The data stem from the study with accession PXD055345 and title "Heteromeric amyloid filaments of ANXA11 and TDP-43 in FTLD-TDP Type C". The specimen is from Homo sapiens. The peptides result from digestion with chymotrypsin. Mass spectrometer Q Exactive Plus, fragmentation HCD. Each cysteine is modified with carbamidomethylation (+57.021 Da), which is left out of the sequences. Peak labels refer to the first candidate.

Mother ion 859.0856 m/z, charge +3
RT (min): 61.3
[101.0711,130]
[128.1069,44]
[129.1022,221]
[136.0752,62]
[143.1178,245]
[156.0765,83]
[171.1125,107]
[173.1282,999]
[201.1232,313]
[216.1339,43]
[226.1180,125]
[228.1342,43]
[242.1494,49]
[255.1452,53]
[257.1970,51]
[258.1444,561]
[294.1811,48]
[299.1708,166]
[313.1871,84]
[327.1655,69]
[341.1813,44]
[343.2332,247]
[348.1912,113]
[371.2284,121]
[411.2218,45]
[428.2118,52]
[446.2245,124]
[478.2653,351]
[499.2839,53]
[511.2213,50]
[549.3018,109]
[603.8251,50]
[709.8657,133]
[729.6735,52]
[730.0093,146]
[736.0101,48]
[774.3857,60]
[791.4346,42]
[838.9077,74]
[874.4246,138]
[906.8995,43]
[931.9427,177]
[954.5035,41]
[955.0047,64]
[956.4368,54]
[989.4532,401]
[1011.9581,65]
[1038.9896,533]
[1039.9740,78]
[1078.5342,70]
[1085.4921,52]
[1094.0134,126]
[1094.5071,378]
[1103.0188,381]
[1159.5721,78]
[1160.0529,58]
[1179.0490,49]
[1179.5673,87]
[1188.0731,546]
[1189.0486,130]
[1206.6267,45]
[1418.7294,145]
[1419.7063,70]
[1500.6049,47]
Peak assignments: 294.1811 (y(2)+), 478.2653 (y(4)+), 549.3018 (y(5)+), 791.4346 (y(7)+), 603.8251 (y(11)++), 1418.7294 (y(13)+), 709.8657 (y(13)++), 774.3857 (y(14)++), 838.9077 (y(15)++), 874.4246 (y(16)++), 931.9427 (y(17)++), 989.4532 (y(18)++), 1038.9896 (y(19)++), 1103.0188 (y(20)++), 1159.5721 (y(21)++), 1188.0731 (y(22)++), 201.1232 (b(2)+), 258.1444 (b(3)+), 371.2284 (b(4)+), 499.2839 (b(5)+), 1094.0134 (y(20)-H2O++), 1094.5071 (y(20)-NH3++), 1179.5673 (y(22)-NH3++), 173.1282 (a(2)+), 343.2332 (a(4)+), 143.1178 (int. IG-CO), 171.1125 (int. IG), 216.1339 (int. SK), 228.1342 (int. QV), 242.1494 (int. IQ), 299.1708 (int. GIQ), 313.1871 (int. PSK), 341.1813 (int. PDK), 101.0711 (imm Q)
Possible sequences:
* SIGIQVDDAEEPDKTGENKAPSKF (prob. 0.99)
Elemental formula: C110H175N29O42
Theoretical neutral mass: 2574.2449 Da
Precursor error: -3.9 ppm
Intensity explained: 76%
Bonds covered: 15 of 23
Organism: Homo sapiens